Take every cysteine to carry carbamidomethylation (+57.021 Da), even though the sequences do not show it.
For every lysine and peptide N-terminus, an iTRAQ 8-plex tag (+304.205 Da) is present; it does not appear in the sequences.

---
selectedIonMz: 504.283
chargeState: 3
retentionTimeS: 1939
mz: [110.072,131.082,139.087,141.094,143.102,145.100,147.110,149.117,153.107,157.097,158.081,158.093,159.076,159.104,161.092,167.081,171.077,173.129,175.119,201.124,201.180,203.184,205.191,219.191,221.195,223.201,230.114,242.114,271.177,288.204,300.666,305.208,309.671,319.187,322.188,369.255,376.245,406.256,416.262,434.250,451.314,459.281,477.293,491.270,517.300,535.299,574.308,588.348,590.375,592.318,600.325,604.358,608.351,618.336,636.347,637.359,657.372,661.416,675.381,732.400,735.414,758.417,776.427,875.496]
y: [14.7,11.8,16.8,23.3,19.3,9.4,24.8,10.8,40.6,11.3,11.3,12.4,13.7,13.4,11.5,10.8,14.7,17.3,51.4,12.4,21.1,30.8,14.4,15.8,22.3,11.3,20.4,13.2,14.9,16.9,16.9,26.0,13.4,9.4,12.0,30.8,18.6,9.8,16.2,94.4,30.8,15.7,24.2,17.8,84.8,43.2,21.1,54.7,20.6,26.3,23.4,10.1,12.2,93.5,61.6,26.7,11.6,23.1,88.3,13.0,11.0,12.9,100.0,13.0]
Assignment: ETTVTSATQIR
Match probability: 0.99
Other candidates: none
PTMs: only the fixed ones; Bonds covered: 9 of 10; Precursor neutral mass: 1509.827 Da; Stretches of unproven order: A7-T8
Peak annotations:
131.082: internal SA-CO
158.093: y1-NH3
159.076: internal SA
173.129: internal TV-CO
175.119: y1
201.124: internal TV
230.114: internal TQ
271.177: y2-NH3
288.204: y2
406.256: a1
416.262: y3
434.250: b1
535.299: b2
588.348: y5
608.351: a3
618.336: b3-H2O
636.347: b3
657.372: y6-H2O
675.381: y6
735.414: b4
758.417: y7-H2O
776.427: y7
875.496: y8

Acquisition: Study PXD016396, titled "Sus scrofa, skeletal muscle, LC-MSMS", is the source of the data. Sampled organism(s): Sus scrofa domesticus. Conditions of this sample: run type: fraction series; strain: Duroc x Landrace x Large White crossbred; material: longissimus dorsi skeletal muscle; multiplexed diets: control (1.31% lysine), lysine deficiency (0.83% lysine), lysine rescue, pooled reference; fraction: 12. Cleavage enzyme: trypsin. For these measurements the instrument was Orbitrap Fusion and fragmentation was done by HCD.